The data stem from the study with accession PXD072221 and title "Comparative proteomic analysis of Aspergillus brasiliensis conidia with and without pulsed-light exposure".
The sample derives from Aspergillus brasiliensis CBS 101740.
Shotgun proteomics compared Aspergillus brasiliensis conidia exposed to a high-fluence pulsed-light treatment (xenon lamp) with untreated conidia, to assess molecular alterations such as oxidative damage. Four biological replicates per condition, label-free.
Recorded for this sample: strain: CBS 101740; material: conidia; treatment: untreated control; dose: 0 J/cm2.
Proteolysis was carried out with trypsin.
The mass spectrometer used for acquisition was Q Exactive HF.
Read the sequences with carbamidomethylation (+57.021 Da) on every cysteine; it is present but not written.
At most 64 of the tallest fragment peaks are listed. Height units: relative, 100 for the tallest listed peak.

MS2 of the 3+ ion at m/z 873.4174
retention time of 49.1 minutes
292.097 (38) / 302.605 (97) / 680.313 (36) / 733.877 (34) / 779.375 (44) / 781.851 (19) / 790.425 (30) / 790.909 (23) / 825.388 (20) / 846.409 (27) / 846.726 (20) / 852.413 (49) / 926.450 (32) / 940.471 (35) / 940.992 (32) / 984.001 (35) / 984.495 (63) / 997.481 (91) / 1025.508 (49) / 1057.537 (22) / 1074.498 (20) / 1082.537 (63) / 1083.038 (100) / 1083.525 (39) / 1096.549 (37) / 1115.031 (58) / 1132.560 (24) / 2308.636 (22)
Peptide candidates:
1. GSM(+15.99)VNM(+15.99)SHYLRDVVAFNQTNFR - 90%
Modifications: oxidation on M3 and oxidation on M6
Monoisotopic mass: 2617.2166 Da
Precursor error: +5.3 ppm
Ion assignments: y8 997.481, y16++ M+1 984.495, y6 779.375, b3 292.097, y9 1096.549, y15++ 940.471, y16++ 984.001, y12++ 733.877, y7 926.450, y13++ 790.425, y20+++ 825.388